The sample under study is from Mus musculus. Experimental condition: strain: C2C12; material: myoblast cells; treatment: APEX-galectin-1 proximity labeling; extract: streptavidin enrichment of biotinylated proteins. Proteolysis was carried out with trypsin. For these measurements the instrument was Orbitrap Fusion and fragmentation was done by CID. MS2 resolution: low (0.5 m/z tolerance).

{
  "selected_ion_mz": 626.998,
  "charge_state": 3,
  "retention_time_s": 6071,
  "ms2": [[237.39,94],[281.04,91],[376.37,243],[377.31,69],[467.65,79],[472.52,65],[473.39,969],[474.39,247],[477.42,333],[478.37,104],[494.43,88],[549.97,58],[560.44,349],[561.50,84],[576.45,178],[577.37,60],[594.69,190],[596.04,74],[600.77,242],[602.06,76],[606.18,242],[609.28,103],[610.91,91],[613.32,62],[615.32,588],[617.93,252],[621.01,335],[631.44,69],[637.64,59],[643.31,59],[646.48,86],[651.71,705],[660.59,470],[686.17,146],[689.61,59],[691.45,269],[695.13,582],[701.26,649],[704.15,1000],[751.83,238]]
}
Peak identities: 376.37 (y1 +K[+229.1629]), 473.39 (y2 +P), 237.39 (y2^2), 560.44 (y3 +S), 281.04 (y3^2), 631.44 (y4 +A), 751.83 (y12^2), 467.65 (b8^2), 660.59 (b12^2), 704.15 (b13^2 +S), 613.32 (y4-H2O), 695.13 (b13-H2O^2), 691.45 (a6), 621.01 (p-H2O^3), 377.31 (y1 13C), 474.39 (y2 13C), 561.50 (y3 13C)
Sequence: LTYHGFTLEDAASPK[+229.1629] [55%]